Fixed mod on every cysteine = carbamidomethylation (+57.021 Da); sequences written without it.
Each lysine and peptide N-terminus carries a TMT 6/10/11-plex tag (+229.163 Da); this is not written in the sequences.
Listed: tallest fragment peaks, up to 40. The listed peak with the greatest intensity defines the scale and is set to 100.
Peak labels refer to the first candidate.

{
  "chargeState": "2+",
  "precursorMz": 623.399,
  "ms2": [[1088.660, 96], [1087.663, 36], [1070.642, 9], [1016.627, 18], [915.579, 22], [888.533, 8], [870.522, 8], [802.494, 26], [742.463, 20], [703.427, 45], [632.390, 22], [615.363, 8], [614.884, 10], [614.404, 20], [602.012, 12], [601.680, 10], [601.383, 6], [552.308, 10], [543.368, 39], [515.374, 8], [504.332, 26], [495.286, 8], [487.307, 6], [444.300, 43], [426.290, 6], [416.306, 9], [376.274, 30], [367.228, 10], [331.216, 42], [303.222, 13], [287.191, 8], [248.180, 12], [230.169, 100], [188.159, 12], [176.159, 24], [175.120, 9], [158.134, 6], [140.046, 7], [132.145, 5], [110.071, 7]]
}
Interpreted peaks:
- intact tag, 230.17
- a1, 303.22
- b1, 331.22
- y1, 376.27
- a2, 416.31
- b2-H2O, 426.29
- b2, 444.30
- y2-NH3, 487.31
- y2, 504.33
- a3, 515.37
- b3, 543.37
- b4, 614.40
- p-NH3(2+), 614.88
- y3-NH3, 615.36
- y3, 632.39
- y4, 703.43
- b5, 742.46
- y5, 802.49
- b6, 870.52
- y6, 915.58
Candidate peptides:
1) TLVAQQK [99%]
Formula: C50[13C]8H102N12[15N]2O15; Calculated mass: 1244.7858 Da; Explained intensity: 62%; Bond coverage: 6 of 6; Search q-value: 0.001; Organism: Nematostella vectensis; Stretches of unproven order: none

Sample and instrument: The sample was taken from Nematostella vectensis. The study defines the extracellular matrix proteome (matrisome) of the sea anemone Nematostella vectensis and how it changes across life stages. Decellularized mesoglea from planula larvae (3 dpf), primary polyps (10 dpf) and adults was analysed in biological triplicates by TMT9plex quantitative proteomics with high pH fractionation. Sample conditions: material: decellularized mesoglea (extracellular matrix). The sample was digested using trypsin. Spectrometer: Q Exactive.